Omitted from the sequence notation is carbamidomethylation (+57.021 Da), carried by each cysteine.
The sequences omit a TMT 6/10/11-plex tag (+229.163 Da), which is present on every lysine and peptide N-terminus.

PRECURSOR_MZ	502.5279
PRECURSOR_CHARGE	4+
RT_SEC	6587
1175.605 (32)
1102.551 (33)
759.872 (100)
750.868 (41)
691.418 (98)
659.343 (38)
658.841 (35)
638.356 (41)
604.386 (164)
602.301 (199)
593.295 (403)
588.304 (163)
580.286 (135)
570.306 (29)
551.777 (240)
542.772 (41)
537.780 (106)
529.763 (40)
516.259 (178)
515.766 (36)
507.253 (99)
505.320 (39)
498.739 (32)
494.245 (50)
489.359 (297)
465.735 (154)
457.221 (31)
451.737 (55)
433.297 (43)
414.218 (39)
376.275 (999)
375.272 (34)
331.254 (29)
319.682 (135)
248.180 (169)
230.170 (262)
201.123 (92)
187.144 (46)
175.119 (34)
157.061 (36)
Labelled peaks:
201.123: int LS
230.170: cleaved tag
319.682: b3++
376.275: y1+
457.221: b5-NH3++
465.735: b5++
489.359: y2+
505.320: b2-H2O+
507.253: b6-H2O++
516.259: b6++
542.772: b7-H2O++
551.777: b7++
593.295: b8-H2O++
602.301: b8++
604.386: y3+
638.356: b3+
658.841: b9++
659.343: b9++ 13C
691.418: y4+
750.868: b11-H2O++
759.872: b11++
1102.551: b7+
Sequences that fit:
* HRDYETATLSDIK	99%
Modifications: only the fixed ones
Molecular formula: C82[13C]8H145N21[15N]2O28
Theoretical neutral mass: 2006.0838 Da
Taxon: Homo sapiens
Precursor neutral mass: 2006.082 Da
Order not shown by the fragments: H1-D3, Y4-E5

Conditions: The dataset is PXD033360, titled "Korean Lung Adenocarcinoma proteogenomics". The sample was prepared from Homo sapiens. Recorded for this sample: material: lung tissue; clinical group: never-smoker lung adenocarcinoma without EGFR or ALK alteration; extract: tryptic peptides, high-pH reversed-phase fraction, global proteome; fraction: 16. enzyme=trypsin. Acquisition: HCD on Q Exactive.